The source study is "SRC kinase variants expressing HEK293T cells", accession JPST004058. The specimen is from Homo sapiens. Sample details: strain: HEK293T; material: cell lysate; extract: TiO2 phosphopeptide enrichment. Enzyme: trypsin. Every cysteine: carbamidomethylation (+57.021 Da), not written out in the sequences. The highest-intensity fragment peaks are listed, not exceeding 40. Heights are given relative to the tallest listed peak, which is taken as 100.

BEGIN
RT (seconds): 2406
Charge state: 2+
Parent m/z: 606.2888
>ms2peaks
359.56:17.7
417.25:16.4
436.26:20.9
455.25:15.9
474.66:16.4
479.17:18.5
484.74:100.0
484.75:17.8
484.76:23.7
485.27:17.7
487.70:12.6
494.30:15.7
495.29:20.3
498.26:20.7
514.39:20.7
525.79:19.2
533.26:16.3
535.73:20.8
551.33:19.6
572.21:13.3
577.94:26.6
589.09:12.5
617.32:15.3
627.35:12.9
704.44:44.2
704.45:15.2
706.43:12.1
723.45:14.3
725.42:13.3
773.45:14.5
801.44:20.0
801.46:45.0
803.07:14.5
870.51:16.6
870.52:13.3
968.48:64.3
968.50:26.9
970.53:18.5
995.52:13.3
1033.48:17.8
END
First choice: ENPS[+79.9663]PLFSIK
ID confidence: 90%
Also possible: -
PTMs: phosphorylation on S4
Calculated monoisotopic mass: 1210.5635 Da
Share of listed intensity explained: 31%
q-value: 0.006
Source protein: PHD and RING finger domain-containing protein 1 (PHRF1, Q9P1Y6)
Position in protein: 811-820
Neutral mass: 1210.563 Da
Identified fragments: 484.74 -> y_8^2 | 494.30 -> y_4 | 533.26 -> y_9-17^2 | 704.44 -> y_6 | 773.45 -> y_7-98 | 870.51 -> y_8-98 | 968.48 -> y_8